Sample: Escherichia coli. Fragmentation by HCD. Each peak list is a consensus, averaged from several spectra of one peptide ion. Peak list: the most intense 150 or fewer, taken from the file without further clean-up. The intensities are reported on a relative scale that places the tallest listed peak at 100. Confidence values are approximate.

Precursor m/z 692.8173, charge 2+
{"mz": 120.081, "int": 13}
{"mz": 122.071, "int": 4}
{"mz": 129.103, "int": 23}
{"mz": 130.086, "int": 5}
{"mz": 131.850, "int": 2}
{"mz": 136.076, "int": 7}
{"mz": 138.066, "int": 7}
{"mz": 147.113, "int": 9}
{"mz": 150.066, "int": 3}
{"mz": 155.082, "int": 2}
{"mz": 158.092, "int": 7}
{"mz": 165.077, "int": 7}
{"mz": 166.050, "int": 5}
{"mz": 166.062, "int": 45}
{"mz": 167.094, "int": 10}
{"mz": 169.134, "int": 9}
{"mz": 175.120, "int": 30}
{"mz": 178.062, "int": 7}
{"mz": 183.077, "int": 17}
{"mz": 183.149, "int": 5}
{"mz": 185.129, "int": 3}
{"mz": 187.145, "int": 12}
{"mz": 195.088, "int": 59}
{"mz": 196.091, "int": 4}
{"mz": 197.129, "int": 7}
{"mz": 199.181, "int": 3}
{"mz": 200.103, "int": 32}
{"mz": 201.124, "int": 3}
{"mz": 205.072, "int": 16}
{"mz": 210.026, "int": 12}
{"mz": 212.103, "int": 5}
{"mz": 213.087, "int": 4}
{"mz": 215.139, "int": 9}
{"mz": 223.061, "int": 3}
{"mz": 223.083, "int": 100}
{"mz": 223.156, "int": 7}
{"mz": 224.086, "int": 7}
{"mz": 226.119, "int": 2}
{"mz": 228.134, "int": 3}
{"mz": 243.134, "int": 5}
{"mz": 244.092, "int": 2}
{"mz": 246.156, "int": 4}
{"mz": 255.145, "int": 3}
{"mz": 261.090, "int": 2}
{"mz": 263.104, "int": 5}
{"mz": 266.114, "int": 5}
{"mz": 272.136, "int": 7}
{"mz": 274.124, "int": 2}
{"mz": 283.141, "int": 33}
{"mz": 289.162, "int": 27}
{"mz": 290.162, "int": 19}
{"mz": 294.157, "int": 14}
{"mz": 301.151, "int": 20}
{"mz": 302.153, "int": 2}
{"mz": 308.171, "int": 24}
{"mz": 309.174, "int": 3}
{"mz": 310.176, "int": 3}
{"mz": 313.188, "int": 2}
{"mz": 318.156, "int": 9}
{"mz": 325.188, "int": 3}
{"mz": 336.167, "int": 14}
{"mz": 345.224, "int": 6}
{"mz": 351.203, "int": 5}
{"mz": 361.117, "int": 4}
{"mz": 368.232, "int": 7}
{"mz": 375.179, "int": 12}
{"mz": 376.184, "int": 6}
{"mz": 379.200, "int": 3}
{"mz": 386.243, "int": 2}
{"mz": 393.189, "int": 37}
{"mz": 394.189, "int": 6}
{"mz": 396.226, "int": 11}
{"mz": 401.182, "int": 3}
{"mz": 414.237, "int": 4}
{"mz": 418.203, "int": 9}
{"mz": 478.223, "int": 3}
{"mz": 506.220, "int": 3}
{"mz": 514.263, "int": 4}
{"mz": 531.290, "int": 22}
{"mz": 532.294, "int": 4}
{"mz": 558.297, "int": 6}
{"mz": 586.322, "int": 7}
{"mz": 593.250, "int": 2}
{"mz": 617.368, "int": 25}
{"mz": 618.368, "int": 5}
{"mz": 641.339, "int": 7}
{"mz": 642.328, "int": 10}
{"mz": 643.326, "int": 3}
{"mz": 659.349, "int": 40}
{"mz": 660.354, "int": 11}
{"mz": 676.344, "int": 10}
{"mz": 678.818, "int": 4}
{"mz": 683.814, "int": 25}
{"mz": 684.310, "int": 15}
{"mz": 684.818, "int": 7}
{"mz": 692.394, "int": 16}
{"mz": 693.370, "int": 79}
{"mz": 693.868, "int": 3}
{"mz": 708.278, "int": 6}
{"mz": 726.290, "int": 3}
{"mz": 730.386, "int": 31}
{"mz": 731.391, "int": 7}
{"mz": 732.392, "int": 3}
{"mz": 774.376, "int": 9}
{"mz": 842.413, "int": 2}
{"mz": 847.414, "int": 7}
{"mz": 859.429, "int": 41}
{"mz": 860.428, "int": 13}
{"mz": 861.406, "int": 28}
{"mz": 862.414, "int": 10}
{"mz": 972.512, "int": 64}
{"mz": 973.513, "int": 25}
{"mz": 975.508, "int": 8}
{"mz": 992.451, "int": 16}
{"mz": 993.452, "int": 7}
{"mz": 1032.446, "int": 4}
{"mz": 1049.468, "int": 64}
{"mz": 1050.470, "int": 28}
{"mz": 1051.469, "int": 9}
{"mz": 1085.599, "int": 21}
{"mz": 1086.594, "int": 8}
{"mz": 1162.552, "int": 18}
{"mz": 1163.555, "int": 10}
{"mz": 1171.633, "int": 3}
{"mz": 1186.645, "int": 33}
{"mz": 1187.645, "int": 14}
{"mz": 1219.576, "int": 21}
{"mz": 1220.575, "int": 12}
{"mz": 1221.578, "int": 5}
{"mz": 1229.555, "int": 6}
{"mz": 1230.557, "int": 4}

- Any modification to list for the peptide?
  Yes, namely formylation on the N-terminus.

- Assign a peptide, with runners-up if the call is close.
  (fo)-HGLGMSDQIENR
Confidence: high
Close rivals: none in contention

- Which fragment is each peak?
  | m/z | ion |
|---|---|
| 138.07 | a(1) |
| 158.09 | y(1)-NH3 |
| 166.06 | b(1) |
| 175.12 | y(1) |
| 195.09 | a(2) |
| 196.09 | a(2) 13C |
| 205.07 | b(2)-H2O |
| 215.14 | int. IE-CO |
| 223.08 | b(2) |
| 224.09 | b(2) 13C |
| 228.13 | int. GLG |
| 243.13 | int. IE |
| 244.09 | int. DQ |
| 272.14 | y(2)-NH3 |
| 289.16 | y(2) |
| 302.15 | int. LGM |
| 308.17 | a(3) |
| 309.17 | a(3) 13C |
| 318.16 | b(3)-H2O |
| 336.17 | b(3) |
| 375.18 | b(4)-H2O |
| 376.18 | b(4)-H2O 13C |
| 393.19 | b(4) |
| 394.19 | b(4) 13C |
| 401.18 | y(3)-NH3 |
| 418.20 | y(3) |
| 506.22 | b(5)-H2O |
| 514.26 | y(4)-NH3 |
| 531.29 | y(4) |
| 532.29 | y(4) 13C |
| 593.25 | b(6)-H2O |
| 641.34 | y(5)-H2O |
| 642.33 | y(5)-NH3 |
| 643.33 | y(5)-NH3 13C |
| 659.35 | y(5) |
| 660.35 | y(5) 13C |
| 683.81 | precursor-H2O++ |
| 684.31 | precursor-H2O++ 13C |
| 684.82 | precursor-H2O++ 13C2 |
| 708.28 | b(7)-H2O |
| 726.29 | b(7) |
| 774.38 | y(6) |
| 861.41 | y(7) |
| 862.41 | y(7) 13C |
| 992.45 | y(8) |
| 993.45 | y(8) 13C |
| 1032.45 | y(9)-NH3 |
| 1049.47 | y(9) |
| 1050.47 | y(9) 13C |
| 1051.47 | y(9) 13C2 |
| 1162.55 | y(10) |
| 1163.56 | y(10) 13C |
| 1219.58 | y(11) |
| 1220.58 | y(11) 13C |
| 1221.58 | y(11) 13C2 |

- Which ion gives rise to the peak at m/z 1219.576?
  That peak, m/z 1219.576, is y(11): the last 11 residues (GLGMSDQIENR), charge 1+.

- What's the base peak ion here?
  Assignment for m/z 223.083: b(2), i.e. the first 2 residues (HG), charge 1+.

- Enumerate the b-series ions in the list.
  b1, b2, b3, b4 and b7.

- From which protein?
  Argininosuccinate synthase (argG, P0A6E4), residues 271 to 282.